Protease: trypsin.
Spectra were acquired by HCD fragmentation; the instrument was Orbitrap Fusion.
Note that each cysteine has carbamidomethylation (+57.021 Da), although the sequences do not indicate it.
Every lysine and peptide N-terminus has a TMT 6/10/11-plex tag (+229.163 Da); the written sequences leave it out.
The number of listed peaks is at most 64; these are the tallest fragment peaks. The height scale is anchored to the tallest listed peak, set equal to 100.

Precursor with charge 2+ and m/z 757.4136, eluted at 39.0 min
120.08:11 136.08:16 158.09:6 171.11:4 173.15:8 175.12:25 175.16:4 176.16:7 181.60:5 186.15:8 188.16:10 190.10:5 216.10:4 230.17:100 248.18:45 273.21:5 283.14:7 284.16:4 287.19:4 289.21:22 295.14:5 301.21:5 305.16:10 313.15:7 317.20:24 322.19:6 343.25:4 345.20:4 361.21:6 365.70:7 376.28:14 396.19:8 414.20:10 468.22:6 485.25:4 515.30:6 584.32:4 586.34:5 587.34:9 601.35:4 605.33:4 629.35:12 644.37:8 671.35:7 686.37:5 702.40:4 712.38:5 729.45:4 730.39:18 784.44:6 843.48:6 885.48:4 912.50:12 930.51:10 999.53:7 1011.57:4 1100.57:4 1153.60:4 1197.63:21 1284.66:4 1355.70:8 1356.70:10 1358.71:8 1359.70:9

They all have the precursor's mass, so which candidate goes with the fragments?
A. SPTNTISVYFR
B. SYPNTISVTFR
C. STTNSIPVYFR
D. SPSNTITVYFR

Option A. b and y ions with a match: 16 for A, 4 for B, 7 for C and 8 for D.

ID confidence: 99%
Fragment ions:
120.08	imm. F
136.08	imm. Y
158.09	y1-NH3
175.12	y1
216.10	internal TN
230.17	intact tag
289.21	a1
295.14	internal PTN-H2O
305.16	y2-NH3
313.15	internal PTN
317.20	b1
322.19	y2
414.20	internal PTNT
468.22	y3-NH3
485.25	y3
515.30	b3
584.32	y4
601.35	a4
629.35	b4
671.35	y5
702.40	a5
712.38	b5-H2O
730.39	b5
784.44	y6
843.48	b6
885.48	y7
912.50	b7-H2O
930.51	b7
999.53	y8
1011.57	b8-H2O
1100.57	y9
1197.63	y10